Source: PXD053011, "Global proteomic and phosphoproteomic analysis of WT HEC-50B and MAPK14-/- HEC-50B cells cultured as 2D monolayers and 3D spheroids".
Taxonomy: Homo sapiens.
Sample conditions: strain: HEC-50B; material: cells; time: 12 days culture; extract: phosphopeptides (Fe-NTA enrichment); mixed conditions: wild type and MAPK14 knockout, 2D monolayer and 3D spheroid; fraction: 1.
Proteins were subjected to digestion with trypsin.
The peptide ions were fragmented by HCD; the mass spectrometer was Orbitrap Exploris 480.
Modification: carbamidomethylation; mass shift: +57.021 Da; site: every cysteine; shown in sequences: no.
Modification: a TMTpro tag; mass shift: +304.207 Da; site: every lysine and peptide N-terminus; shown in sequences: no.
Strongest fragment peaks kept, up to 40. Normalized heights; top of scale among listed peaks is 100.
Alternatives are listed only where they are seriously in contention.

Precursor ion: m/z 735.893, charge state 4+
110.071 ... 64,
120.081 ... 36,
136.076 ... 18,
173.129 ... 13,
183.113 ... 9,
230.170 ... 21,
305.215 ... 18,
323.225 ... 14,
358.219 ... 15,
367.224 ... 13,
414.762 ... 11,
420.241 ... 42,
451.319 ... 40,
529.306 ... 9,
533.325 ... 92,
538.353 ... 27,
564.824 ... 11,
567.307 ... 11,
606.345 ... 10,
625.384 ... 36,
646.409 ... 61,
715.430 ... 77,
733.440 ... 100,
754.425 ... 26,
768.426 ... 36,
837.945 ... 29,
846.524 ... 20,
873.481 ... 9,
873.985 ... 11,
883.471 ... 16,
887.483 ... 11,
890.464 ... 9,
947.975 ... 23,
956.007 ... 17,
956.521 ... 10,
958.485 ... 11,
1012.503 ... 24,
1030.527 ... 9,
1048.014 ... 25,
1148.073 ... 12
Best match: DIISIAEDEDLRVHFEESSK (confidence 0.99)
Modifications: only the fixed ones | Chemical formula: C116[13C]14H208N28[15N]4O44 | Bonds covered: 17 of 19 | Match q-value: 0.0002 | Taxon: Homo sapiens | Order not shown by the fragments: E9-D10, L11-R12
Annotated peaks:
ion	m/z
y1	451.319
y2	538.353
y3	625.384
y4	754.425
y5	883.471
y6	1030.527
y10^2	768.426
y12^2	890.464
y13^2	947.975
y14^2	1012.503
y15^2	1048.014
y17^2	1148.073
b1	420.241
b2	533.325
b3	646.409
b4	733.440
b5	846.524
b12^2	837.945
b13^2	887.483
b14^2	956.007
b4-H2O	715.430
immonium H	110.071
immonium F	120.081
intact tag	305.215